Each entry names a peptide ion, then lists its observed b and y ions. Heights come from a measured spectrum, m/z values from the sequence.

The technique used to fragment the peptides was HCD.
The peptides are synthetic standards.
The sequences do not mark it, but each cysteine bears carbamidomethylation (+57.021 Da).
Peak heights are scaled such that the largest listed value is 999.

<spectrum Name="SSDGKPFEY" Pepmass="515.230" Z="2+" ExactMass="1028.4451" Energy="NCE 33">
<mass>175.071 182.081 290.098 311.124 347.120 424.693 458.192 471.714 475.215 555.245 572.267 683.340 719.336 740.361 848.378 855.388 942.420</mass>
<y>677 942 63 99 47 10 58 12 75 999 27 92 126 346 188 491 99</y>
<annotation>"b2" "y1" "b3" "y2" "b4" "b8^2+" "y3" "y8^2+" "b5" "y4" "b6" "y5" "b7" "y6" "b8" "y7" "y8"</annotation>
</spectrum>

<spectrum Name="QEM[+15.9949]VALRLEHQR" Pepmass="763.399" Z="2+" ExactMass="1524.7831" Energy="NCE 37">
<mass>175.119 258.108 303.178 405.144 419.736 440.236 476.278 511.796 561.331 569.279 634.848 682.363 699.370 1086.561</mass>
<y>999 373 178 56 51 629 60 171 195 132 60 451 316 56</y>
<annotation>"y1" "b2" "y2" "b3" "y6^2+" "y3" "y7^2+" "y8^2+" "y9^2+" "y4" "y10^2+" "y5" "y11^2+" "b9"</annotation>
</spectrum>

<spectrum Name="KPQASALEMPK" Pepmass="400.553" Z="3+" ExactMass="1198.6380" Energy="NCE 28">
<mass>147.113 177.610 188.107 213.129 226.155 244.166 256.645 309.170 344.689 354.214 375.206 413.227 425.251 478.747 504.249 512.283 583.320 617.333 688.370 696.404 775.402 825.446</mass>
<y>195 7 17 7 269 980 35 92 11 84 330 19 165 11 608 212 999 297 116 126 20 36</y>
<annotation>"y1" "b3^2+" "y3^2+" "b4^2+" "b2" "y2" "b5^2+" "y5^2+" "y6^2+" "b3" "y3" "b8^2+" "b4" "b9^2+" "y4" "b5" "b6" "y5" "y6" "b7" "y7" "b8"</annotation>
</spectrum>

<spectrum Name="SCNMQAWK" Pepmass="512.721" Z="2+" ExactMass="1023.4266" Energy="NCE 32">
<mass>147.113 248.070 333.192 362.113 404.229 469.205 493.153 532.288 663.328 692.249 777.371 937.402</mass>
<y>412 535 422 139 407 63 63 219 326 17 999 54</y>
<annotation>"y1" "b2" "y2" "b3" "y3" "y7^2+" "b4" "y4" "y5" "b6" "y6" "y7"</annotation>
</spectrum>

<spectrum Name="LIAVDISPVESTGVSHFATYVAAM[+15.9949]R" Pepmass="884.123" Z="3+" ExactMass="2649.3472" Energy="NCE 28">
<mass>175.119 227.175 298.213 322.154 393.191 397.281 464.229 512.308 563.297 591.790 625.392 635.306 712.424 726.360 763.875 803.428 807.391 871.912 898.445 921.446 969.973 1013.489 1045.514 1070.031 1127.544 1177.078 1182.572 1212.597 1269.604 1425.694 1526.742 1613.774</mass>
<y>47 905 935 14 38 145 84 347 49 21 83 23 55 47 34 28 80 92 93 29 961 999 84 288 692 295 73 580 141 48 30 29</y>
<annotation>"y1" "b2" "b3" "y2" "y3" "b4" "y4" "b5" "y5" "y10^2+" "b6" "y11^2+" "b7" "y6" "y14^2+" "b16^2+" "y15^2+" "y16^2+" "y8" "y17^2+" "y18^2+" "y19^2+" "y9" "y20^2+" "y21^2+" "y22^2+" "y10" "y23^2+" "y11" "y13" "y14" "y15"</annotation>
</spectrum>

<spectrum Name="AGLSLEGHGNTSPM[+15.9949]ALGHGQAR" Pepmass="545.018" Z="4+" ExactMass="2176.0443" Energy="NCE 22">
<mass>129.066 175.119 242.150 329.182 351.847 431.236 442.266 517.248 519.254 527.267 536.255 562.770 570.783 579.269 611.297 616.964 621.306 625.316 645.974 678.328 683.669 702.676 706.839</mass>
<y>45 8 93 43 17 8 11 23 28 134 149 11 14 174 10 299 16 38 999 14 174 199 12</y>
<annotation>"b2" "y1" "b3" "b4" "y10^3+" "y4" "b5" "y15^3+" "b11^2+" "y10^2+" "y16^3+" "b12^2+" "y11^2+" "y17^3+" "b13^2+" "y18^3+" "y12^2+" "y6" "y19^3+" "y13^2+" "y20^3+" "y21^3+" "y14^2+"</annotation>
</spectrum>

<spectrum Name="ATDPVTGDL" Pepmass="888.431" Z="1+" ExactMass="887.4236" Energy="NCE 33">
<mass>132.102 173.092 247.129 288.119 304.150 385.172 405.198 484.240 504.266 585.288 601.319 642.309 716.346 757.336</mass>
<y>35 85 290 376 74 790 526 366 70 252 999 99 52 65</y>
<annotation>"y1" "b2" "y2" "b3" "y3" "b4" "y4" "b5" "y5" "b6" "y6" "b7" "y7" "b8"</annotation>
</spectrum>

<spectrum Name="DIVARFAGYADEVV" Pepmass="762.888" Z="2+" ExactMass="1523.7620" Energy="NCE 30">
<mass>118.086 217.155 229.118 328.187 497.261 532.780 555.325 590.293 654.815 702.393 773.430 830.452 993.515 1064.552 1179.579 1197.590 1308.622 1407.690</mass>
<y>57 294 337 168 128 61 99 118 65 67 386 210 529 359 534 56 999 65</y>
<annotation>"y1" "y2" "b2" "b3" "b9^2+" "b10^2+" "b5" "b11^2+" "b12^2+" "b6" "b7" "b8" "b9" "b10" "b11" "y11" "b12" "b13"</annotation>
</spectrum>